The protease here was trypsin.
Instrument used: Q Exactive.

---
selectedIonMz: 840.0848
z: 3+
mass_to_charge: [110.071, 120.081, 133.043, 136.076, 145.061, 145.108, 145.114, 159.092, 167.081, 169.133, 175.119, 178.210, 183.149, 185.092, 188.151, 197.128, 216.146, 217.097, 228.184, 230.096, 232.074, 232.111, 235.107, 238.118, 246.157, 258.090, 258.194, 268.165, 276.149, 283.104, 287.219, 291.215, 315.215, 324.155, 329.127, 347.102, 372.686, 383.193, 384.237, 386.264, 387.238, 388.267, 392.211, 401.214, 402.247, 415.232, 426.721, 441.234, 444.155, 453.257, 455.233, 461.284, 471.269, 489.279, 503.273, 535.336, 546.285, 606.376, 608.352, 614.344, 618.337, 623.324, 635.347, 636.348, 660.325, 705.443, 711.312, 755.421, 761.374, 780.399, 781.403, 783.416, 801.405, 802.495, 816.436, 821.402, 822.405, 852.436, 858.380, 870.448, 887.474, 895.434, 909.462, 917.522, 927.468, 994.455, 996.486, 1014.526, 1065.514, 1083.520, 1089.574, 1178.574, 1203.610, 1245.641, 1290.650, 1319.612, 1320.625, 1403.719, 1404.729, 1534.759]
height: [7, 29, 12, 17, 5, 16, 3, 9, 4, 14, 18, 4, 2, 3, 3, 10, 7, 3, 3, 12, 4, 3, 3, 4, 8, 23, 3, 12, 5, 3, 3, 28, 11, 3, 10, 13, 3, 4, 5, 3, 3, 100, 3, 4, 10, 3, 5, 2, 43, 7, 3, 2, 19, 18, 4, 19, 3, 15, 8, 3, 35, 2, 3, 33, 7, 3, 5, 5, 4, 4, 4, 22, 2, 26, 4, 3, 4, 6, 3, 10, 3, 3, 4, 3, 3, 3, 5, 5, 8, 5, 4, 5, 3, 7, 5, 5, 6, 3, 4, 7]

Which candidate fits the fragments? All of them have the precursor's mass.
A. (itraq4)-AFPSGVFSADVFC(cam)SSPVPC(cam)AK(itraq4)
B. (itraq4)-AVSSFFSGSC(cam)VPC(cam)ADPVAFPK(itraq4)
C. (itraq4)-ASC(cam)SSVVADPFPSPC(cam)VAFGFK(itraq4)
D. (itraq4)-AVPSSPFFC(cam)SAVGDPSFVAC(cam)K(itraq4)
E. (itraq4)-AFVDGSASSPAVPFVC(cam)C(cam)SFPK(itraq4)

The answer is B, (itraq4)-AVSSFFSGSC(cam)VPC(cam)ADPVAFPK(itraq4). b and y ions matched to peaks: 2 for A, 17 for B, 2 for C, 3 for D and 4 for E.

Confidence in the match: 99%
Labelled peaks: 120.081 is F immonium, 133.043 is C(cam) immonium, 145.061 is SG internal, 145.108 is tag ion, 169.133 is VP-CO internal, 188.151 is a1+, 197.128 is VP internal, 216.146 is b1+, 217.097 is SF-H2O internal, 230.096 is PC(cam)-CO internal, 232.074 is C(cam)A internal, 235.107 is SF internal, 258.090 is PC(cam) internal, 268.165 is PVA internal, 287.219 is a2+, 291.215 is y1+, 315.215 is b2+, 329.127 is PC(cam)A internal, 347.102 is C(cam)AD internal, 383.193 is ADPV internal, 384.237 is b3-H2O+, 388.267 is y2+, 402.247 is b3+, 415.232 is PVAF internal, 444.155 is PC(cam)AD internal, 461.284 is a4+, 471.269 is b4-H2O+, 489.279 is b4+, 535.336 is y3+, 606.376 is y4+, 608.352 is a5+, 618.337 is b5-H2O+, 623.324 is y10++, 636.348 is b5+, 705.443 is y5+, 755.421 is a6+, 783.416 is b6+, 802.495 is y6+, 852.436 is b7-H2O+, 870.448 is b7+, 909.462 is b8-H2O+, 917.522 is y7+, 927.468 is b8+, 996.486 is b9-H2O+, 1245.641 is y10+